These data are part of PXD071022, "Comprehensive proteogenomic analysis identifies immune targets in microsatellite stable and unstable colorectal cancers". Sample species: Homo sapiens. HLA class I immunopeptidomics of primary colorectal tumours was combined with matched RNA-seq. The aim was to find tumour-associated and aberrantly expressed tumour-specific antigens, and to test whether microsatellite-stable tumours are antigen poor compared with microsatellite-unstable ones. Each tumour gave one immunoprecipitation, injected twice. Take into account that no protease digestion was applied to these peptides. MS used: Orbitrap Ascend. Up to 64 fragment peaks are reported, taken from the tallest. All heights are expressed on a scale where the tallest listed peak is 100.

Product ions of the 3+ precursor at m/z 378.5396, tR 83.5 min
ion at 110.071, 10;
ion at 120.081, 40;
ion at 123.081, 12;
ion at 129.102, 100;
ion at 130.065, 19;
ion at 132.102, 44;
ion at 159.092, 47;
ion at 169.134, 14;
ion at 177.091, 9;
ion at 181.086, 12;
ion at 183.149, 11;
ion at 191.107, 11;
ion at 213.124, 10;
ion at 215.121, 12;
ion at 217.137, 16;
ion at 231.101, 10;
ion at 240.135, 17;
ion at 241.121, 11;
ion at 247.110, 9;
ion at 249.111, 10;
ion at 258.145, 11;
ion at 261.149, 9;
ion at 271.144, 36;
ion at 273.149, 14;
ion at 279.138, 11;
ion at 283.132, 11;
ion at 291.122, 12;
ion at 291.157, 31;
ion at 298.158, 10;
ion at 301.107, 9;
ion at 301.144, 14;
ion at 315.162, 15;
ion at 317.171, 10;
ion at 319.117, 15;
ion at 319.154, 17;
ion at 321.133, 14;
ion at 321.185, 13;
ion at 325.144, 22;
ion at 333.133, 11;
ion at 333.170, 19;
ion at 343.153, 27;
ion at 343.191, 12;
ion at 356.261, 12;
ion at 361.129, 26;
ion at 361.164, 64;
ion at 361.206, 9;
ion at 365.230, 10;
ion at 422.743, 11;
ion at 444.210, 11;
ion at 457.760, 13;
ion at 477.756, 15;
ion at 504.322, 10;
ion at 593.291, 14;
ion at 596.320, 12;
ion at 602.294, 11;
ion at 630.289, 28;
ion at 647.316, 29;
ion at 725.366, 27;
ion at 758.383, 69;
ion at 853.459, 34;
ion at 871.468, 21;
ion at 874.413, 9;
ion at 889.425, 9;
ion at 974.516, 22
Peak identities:
- 132.10: y1
- 504.32: y4
- 258.15: b2
- 444.21: b4
- 630.29: b5
- 758.38: b6
- 871.47: b7
- 240.14: b2-H2O
- 241.12: b2-NH3
- 853.46: b7-H2O
- 602.29: a5
- 159.09: immonium W
Top hit: KEGEWKIML [almost certain]
Molecular formula: C52H84N12O14S
Monoisotopic mass: 1132.5951 Da
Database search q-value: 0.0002
Observed mass: 1132.597 Da
Residues whose order the peaks leave open: K1-E2, G3-E4